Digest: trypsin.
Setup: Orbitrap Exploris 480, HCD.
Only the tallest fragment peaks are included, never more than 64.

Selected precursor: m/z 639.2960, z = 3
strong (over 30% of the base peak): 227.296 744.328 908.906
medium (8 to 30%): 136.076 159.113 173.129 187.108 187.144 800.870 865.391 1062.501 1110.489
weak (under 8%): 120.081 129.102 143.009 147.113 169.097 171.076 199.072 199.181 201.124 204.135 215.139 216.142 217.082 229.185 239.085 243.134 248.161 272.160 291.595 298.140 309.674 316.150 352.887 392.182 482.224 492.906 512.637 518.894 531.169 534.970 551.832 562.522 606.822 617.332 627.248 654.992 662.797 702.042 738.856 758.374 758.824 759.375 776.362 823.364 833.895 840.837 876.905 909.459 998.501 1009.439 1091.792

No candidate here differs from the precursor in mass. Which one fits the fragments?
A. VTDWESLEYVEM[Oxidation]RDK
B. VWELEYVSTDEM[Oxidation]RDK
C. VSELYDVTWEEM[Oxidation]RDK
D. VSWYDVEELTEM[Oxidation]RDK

C

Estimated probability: 99%
Fragment annotation: 129.102 -> y1-H2O | 136.076 -> immonium Y | 147.113 -> y1 | 159.113 -> a2 | 169.097 -> b2-H2O | 187.108 -> b2 | 298.140 -> b3-H2O | 316.150 -> b3 | 392.182 -> LYD internal | 662.797 -> y10++ | 744.328 -> y11++ | 800.870 -> y12++ | 823.364 -> y6 | 865.391 -> y13++ | 876.905 -> y14-CH4SO++ | 908.906 -> y14++ | 1009.439 -> y7 | 1110.489 -> y8